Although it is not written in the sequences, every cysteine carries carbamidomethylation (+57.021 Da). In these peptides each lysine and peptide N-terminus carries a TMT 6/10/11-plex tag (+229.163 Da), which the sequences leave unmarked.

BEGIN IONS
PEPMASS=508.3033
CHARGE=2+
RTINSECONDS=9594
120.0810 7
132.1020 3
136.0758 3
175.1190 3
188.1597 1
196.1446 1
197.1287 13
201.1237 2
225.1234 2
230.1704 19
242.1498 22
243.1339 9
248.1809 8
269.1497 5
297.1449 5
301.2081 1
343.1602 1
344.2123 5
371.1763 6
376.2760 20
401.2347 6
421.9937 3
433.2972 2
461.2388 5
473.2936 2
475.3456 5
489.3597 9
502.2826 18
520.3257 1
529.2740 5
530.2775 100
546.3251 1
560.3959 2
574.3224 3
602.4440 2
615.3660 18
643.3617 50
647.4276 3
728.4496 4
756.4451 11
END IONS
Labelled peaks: y1 at 132.10, tag ion at 230.17, y2-H2O at 242.15, y2-NH3 at 243.13, b1 at 344.21, b2 at 401.23, a3 at 502.28, b3 at 530.28, y5 at 615.37, b4 at 643.36, a5 at 728.45, b5 at 756.45
ID: NGEILQI
Estimated probability: 0.98
Modifications: only the fixed ones; Molecular formula: C42[13C]4H79N10[15N]O14; Calculated monoisotopic mass: 1014.5913 Da; Precursor error: +0.8 ppm; Matched intensity: 68%; Backbone bonds with an ion: 6 of 6; Protein match: Thioredoxin-related transmembrane protein 4 (TMX4, Q9H1E5); Species: Homo sapiens; Termini: one end was not made by the enzyme

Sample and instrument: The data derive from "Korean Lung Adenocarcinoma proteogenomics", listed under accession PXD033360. Material from Homo sapiens was analysed. Sample conditions: material: lung tissue; clinical group: never-smoker lung adenocarcinoma without EGFR or ALK alteration; extract: tryptic peptides, high-pH reversed-phase fraction, global proteome; fraction: 8. Digestion was done with trypsin. Which instrument and fragmentation? Q Exactive and HCD.